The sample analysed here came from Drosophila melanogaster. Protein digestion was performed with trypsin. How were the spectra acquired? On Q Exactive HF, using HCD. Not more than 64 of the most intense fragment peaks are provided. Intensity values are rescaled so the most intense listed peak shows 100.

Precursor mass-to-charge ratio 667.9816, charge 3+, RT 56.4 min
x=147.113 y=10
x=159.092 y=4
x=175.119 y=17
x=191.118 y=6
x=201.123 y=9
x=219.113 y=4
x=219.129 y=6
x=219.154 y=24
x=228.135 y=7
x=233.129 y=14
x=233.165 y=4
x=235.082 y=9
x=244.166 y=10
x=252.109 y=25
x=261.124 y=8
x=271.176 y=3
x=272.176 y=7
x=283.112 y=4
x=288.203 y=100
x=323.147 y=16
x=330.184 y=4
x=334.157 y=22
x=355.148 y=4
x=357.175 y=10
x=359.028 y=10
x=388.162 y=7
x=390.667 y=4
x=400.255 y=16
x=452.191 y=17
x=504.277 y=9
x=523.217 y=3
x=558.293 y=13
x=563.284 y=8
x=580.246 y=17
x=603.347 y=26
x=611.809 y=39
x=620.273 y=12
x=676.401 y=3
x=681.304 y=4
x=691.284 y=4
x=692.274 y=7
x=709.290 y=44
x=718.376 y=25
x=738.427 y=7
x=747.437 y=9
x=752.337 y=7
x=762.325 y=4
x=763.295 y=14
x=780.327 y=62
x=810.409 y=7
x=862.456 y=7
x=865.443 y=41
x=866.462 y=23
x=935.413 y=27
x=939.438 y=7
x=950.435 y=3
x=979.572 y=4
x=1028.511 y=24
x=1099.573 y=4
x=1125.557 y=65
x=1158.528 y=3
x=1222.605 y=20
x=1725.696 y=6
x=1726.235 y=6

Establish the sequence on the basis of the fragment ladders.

The precursor has m/z 667.9816 and charge 3+, which gives a neutral mass of 2000.923 Da.

For the y series, read from the C-terminus and start from water plus a proton (19.018):
y1 175.119: +156.101 = R
y2 288.203: +113.084 = L/I
y4 504.277: +216.074 = possibly D + T, or E + S (order not shown)
y5 603.347: +99.070 = V
y6 718.376: +115.029 = D
y7 865.443: +147.067 = F
y8 1028.511: +163.068 = Y
y9 1125.557: +97.046 = P
y10 1222.605: +97.048 = P
From the last y ion to the intact peptide (MH+): 779.33 = a stretch of undetermined residues

The b-ion series, read from the N-terminus, with a start of 1.007 (one proton):
b2 252.109: +251.102 = possibly H + N (order not shown)
b3 323.147: +71.038 = A
b4 452.191: +129.044 = E
b5 580.246: +128.055 = Q
b6 709.290: +129.044 = E
b7 780.327: +71.037 = A

Together the steps give [251.102 Da]AEQEAPPYFDV[216.074 Da]LR, with each open stretch written as its mass. L stands for leucine or isoleucine, which have the same mass.

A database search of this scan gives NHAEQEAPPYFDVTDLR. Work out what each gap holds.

- NH: calculated 251.102, observed 251.102
- TD: calculated 216.075, observed 216.074
The peptide's calculated mass is 2000.923 Da.

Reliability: 0.99
Explained peaks: y2 (288.203); y9 (1125.557); b7 (780.327); b6 (709.290); y7 (865.443); y10^2 (611.809); y5 (603.347); b2 (252.109); y6 (718.376); y8 (1028.511); y10 (1222.605); y1 (175.119); b4 (452.191); b5 (580.246); b3 (323.147); b7-NH3 (763.295); int(PY-CO) (233.129); int(PPYFD) (620.273); b2-NH3 (235.082); y4 (504.277); int(VT) (201.123); y9^2 (563.284); int(PY) (261.124); a7 (752.337); b7-H2O (762.325); b6-H2O (691.284); b6^2 (355.148); b7^2 (390.667); int(PYFD) (523.217); y2-NH3 (271.176)